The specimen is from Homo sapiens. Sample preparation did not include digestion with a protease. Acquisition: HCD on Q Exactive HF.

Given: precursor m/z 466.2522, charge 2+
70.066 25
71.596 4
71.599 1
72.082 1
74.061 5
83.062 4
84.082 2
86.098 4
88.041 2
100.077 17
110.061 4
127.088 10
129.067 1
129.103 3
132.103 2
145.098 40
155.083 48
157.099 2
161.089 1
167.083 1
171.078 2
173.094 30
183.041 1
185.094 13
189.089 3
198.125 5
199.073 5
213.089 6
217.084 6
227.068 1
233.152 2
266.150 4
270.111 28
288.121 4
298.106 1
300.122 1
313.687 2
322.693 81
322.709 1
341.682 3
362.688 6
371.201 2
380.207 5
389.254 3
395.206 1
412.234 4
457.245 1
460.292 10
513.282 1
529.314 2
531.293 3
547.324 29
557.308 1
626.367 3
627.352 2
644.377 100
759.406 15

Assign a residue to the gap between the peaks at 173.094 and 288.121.
It works out to 115.027, which fits aspartate (D) (residue mass 115.027).

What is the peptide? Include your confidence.
ATDPSARTL, 0.99

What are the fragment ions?
y_6 = 644.377 | y_6++ = 322.693 | b_2-H2O = 155.083 | a_2 = 145.098 | b_2 = 173.094 | y_5 = 547.324 | b_3-H2O = 270.111 | imm P = 70.066 | y_7 = 759.406 | int(PS) = 185.094 | y_4 = 460.292 | int(TD) = 217.084 | int(DP) = 213.089 | int(TD-H2O) = 199.073 | y_7++ = 380.207 | imm T = 74.061 | b_3 = 288.121 | int(PSAR) = 412.234 | imm L/I = 86.098 | y_3 = 389.254 | y_6-H2O = 626.367 | int(TD-CO) = 189.089 | int(PS-CO) = 157.099 | imm D = 88.041 | y_7-H2O++ = 371.201 | y_5-H2O = 529.314 | y_1 = 132.103 | y_6-NH3 = 627.352 | y_6-H2O++ = 313.687 | y_2 = 233.152 | int(PS-H2O) = 167.083 | int(DPS) = 300.122 | prec-H2O++ = 457.245 | int(PSART) = 513.282

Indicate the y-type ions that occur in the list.
y1, y2, y3, y4, y5, y6 and y7.